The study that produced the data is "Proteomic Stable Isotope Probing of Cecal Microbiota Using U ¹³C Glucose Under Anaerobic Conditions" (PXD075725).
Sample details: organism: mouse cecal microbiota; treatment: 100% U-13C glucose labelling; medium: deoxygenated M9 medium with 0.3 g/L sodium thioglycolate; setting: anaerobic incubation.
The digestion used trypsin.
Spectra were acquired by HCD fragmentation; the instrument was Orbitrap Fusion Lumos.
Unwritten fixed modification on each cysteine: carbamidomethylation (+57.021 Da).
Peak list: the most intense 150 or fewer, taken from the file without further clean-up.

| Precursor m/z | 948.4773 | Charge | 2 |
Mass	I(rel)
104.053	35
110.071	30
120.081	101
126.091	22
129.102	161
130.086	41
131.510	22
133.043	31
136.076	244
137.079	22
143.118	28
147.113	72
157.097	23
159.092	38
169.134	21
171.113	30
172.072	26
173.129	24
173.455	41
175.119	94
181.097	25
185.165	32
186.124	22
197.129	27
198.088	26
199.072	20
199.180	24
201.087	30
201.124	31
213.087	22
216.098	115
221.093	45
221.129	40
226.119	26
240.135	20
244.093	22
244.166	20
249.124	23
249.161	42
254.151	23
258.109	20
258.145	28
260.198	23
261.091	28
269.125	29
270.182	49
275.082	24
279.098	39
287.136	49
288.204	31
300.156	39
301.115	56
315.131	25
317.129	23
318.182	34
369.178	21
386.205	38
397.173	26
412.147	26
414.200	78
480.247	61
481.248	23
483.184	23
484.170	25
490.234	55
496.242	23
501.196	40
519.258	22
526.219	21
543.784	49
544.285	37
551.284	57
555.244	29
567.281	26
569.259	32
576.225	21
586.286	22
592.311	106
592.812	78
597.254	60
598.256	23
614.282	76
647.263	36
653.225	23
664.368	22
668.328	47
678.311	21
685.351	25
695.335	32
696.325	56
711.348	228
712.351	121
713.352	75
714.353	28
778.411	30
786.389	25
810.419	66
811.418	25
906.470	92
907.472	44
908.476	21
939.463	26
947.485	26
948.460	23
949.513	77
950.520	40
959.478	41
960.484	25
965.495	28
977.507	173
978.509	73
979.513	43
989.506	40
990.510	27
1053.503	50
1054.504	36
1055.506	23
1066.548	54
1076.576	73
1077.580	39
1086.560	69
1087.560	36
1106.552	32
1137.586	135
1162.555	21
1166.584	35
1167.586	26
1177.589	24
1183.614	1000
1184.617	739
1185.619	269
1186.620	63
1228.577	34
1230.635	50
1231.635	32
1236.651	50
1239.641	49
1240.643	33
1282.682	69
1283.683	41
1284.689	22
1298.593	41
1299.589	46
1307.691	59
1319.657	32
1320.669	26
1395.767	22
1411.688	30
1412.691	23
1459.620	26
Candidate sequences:
- AENGELVPPPAEEFQIR 99%
Formula: C84H130N22O28 | Calculated mass: 1894.9425 Da | Backbone bonds with an ion: 9 of 16 | Measured neutral mass: 1894.940 Da
Peak identities: {"120.081": "immonium F", "175.119": "y1", "201.087": "b2", "287.136": "a3", "288.204": "y2", "300.156": "GEL internal", "301.115": "ENG internal", "315.131": "b3", "414.200": "NGEL internal", "483.184": "b5-H2O", "484.170": "b5-NH3", "501.196": "b5", "543.784": "y9++", "544.285": "y9++ isotope", "586.286": "a6", "592.311": "y10++", "592.812": "y10++ isotope", "597.254": "b6-NH3", "598.256": "b6-NH3 isotope", "614.282": "b6", "695.335": "b7-H2O", "696.325": "b7-NH3", "989.506": "y8", "990.510": "y8 isotope", "1086.560": "y9", "1087.560": "y9 isotope", "1166.584": "y10-NH3", "1167.586": "y10-NH3 isotope", "1183.614": "y10", "1184.617": "y10 isotope", "1185.619": "y10 2nd isotope", "1186.620": "y10 3rd isotope", "1282.682": "y11", "1283.683": "y11 isotope", "1284.689": "y11 2nd isotope", "1395.767": "y12"}